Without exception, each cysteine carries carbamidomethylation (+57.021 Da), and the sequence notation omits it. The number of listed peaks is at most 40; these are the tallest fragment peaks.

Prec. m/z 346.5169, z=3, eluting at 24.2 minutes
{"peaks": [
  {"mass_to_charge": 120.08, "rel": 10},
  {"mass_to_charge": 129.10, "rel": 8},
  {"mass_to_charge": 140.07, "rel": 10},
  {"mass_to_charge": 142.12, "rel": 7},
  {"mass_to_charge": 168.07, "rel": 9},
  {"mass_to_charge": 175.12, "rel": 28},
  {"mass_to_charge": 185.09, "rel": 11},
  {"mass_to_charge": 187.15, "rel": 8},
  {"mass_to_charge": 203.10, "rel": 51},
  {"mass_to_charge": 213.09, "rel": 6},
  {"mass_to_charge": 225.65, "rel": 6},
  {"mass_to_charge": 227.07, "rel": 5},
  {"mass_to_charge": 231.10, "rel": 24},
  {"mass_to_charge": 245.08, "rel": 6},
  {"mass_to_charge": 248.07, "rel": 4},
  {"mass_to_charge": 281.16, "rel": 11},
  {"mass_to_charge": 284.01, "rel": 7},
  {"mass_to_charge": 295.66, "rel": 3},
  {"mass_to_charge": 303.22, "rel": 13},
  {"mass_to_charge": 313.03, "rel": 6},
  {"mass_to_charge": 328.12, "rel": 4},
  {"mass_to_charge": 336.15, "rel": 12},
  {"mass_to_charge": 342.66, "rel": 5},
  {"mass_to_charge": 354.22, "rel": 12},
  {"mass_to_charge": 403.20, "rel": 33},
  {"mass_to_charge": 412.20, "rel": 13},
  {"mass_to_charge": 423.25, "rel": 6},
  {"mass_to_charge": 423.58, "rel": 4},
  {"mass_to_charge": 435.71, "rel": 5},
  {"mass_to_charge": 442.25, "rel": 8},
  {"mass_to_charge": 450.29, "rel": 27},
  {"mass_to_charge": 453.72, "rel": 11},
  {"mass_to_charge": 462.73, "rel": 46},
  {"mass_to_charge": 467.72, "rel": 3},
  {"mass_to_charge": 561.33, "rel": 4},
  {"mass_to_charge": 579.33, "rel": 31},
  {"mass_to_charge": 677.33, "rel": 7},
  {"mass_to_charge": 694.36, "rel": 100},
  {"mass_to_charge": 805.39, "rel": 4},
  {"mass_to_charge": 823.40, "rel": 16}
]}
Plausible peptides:
#1 ITEDEFKR (prob. 0.99)
Modifications: none
Molecular formula: C45H72N12O16
Error: +9.6 ppm
Cleavages seen: 7 of 7
Protein: Splicing factor, proline- and glutamine-rich (SFPQ, P23246)
Residues: 308-315
Peak labels: 175.12 is y1+, 303.22 is y2+, 450.29 is y3+, 225.65 is y3++, 579.33 is y4+, 694.36 is y5+, 823.40 is y6+, 412.20 is y6++, 462.73 is y7++, 561.33 is y4-H2O+, 281.16 is y4-H2O++, 677.33 is y5-NH3+, 805.39 is y6-H2O+, 403.20 is y6-H2O++, 453.72 is y7-H2O++, 187.15 is a2+, 203.10 is int(TE-CO), 213.09 is int(TE-H2O), 227.07 is int(ED-H2O), 231.10 is int(TE), 245.08 is int(ED), 120.08 is immonium F

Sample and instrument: Organism: Homo sapiens. Dissociation method: HCD.